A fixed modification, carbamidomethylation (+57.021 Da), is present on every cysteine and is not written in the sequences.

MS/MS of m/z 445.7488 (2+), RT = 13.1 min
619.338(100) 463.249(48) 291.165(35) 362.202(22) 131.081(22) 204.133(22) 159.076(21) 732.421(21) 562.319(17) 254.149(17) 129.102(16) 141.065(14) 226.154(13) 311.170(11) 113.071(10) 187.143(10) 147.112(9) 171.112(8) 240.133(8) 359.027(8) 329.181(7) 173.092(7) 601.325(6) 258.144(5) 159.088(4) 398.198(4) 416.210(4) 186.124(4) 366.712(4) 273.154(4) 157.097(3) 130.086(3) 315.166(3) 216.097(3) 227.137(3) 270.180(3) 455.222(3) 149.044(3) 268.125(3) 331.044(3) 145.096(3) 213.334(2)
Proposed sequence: GTIGVTASGK (confidence 99%)
Modified residues: none; Elemental formula: C37H67N11O14; Monoisotopic mass: 889.4869 Da; Precursor error: -4.3 ppm; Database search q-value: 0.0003; Source protein: Plasminogen (LOC106571394, A0A1S3MAB2); Neutral mass: 889.483 Da
Ions assigned:
ion	m/z
y1-H2O	129.102
y1-NH3	130.086
a2	131.081
b2-H2O	141.065
internal-TA-CO	145.096
y1	147.112
internal-GV	157.097
b2	159.076
internal-IG	171.112
internal-TA	173.092
y2-H2O	186.124
y2	204.133
internal-ASG	216.097
internal-GVT-H2O	240.133
b3-H2O	254.149
internal-GVT	258.144
internal-IGV	270.180
y3-H2O	273.154
y3	291.165
b4-H2O	311.170
b4	329.181
y4	362.202
y8 2+	366.712
y5	463.249
y6	562.319
y7-H2O	601.325
y7	619.338
y8	732.421

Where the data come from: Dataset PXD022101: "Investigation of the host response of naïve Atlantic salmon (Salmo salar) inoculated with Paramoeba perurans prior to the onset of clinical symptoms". Sample organism: Salmo salar. The sample: material: blood serum. Proteolysis was carried out with trypsin. Instrument used: Q Exactive. Fragmentation used: HCD.